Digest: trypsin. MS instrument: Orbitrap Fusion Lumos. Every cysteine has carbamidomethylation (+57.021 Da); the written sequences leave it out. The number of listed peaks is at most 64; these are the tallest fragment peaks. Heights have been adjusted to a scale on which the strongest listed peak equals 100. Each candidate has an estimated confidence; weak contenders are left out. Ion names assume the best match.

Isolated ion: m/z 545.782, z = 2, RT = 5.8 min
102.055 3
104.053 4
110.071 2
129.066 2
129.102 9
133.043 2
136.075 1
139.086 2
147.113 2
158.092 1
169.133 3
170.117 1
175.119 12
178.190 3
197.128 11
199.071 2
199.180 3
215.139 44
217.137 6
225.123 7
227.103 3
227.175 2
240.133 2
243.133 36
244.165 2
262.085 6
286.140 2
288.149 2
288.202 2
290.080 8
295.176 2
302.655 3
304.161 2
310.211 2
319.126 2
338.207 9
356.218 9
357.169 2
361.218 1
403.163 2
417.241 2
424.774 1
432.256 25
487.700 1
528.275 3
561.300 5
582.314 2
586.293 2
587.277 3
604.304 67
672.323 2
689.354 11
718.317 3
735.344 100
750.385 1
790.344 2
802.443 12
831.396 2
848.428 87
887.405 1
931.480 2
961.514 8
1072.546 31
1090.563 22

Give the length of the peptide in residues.
The peptide is 9 residues long.

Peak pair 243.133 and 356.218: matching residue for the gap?
A difference of 113.085 is observed; it matches leucine or isoleucine (L/I), residue mass 113.084.

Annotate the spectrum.
a1 (102.06) | imm M (104.05) | y1-NH3 (158.09) | y1 (175.12) | int. LL-CO (199.18) | a2 (215.14) | b2-H2O (225.12) | int. LL (227.18) | b2 (243.13) | y5(2+) (302.66) | y2 (304.16) | b3-H2O (338.21) | b3 (356.22) | y3 (432.26) | y5-H2O (586.29) | y5-NH3 (587.28) | y5 (604.30) | y6-NH3 (718.32) | y6 (735.34) | y7-NH3 (831.40) | y7 (848.43) | y8 (961.51)

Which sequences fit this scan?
{"ELLMGDKER": 0.99}